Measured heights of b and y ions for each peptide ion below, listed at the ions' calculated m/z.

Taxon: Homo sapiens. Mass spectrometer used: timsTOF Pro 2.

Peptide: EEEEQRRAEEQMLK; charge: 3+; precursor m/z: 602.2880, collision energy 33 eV
'260.197': 314 (y2)
'388.135': 174 (b3)
'502.763': 180 (y8^2)
'514.741': 203 (b8^2)
'517.178': 154 (b4)
'519.296': 157 (y4)
'579.263': 471 (b9^2)
'643.784': 1000 (b10^2)
'644.843': 198 (y10^2)
'648.339': 99 (y5)
'707.813': 936 (b11^2)
'709.364': 195 (y11^2)
'773.334': 625 (b12^2)
'773.886': 41 (y12^2)
'777.381': 96 (y6)
'829.876': 323 (b13^2)
'838.407': 235 (y13^2)
'848.418': 279 (y7)

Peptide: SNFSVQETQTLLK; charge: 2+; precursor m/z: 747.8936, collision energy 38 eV
'349.151': 823 (b3)
'436.183': 557 (b4)
'474.329': 1000 (y4)
'703.435': 266 (y6)
'832.477': 532 (y7)
'960.536': 949 (y8)
'1059.604': 709 (y9)
'1146.636': 127 (y10)

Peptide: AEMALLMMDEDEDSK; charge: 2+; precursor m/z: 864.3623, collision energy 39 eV
'332.127': 882 (b3)
'403.165': 516 (b4)
'516.249': 893 (b5)
'593.241': 1000 (y5)
'629.333': 882 (b6)
'722.284': 634 (y6)
'760.373': 365 (b7)
'837.311': 624 (y7)
'968.351': 624 (y8)
'1099.392': 602 (y9)
'1135.483': 344 (b10)
'1212.476': 591 (y10)
'1396.597': 441 (y12)

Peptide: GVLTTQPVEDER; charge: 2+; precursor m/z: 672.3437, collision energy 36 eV
'270.181': 338 (b3)
'304.162': 644 (y2)
'744.352': 1000 (y6)
'872.411': 299 (y7)
'973.458': 452 (y8)
'1040.526': 64 (b10)
'1074.506': 331 (y9)
'1187.590': 185 (y10)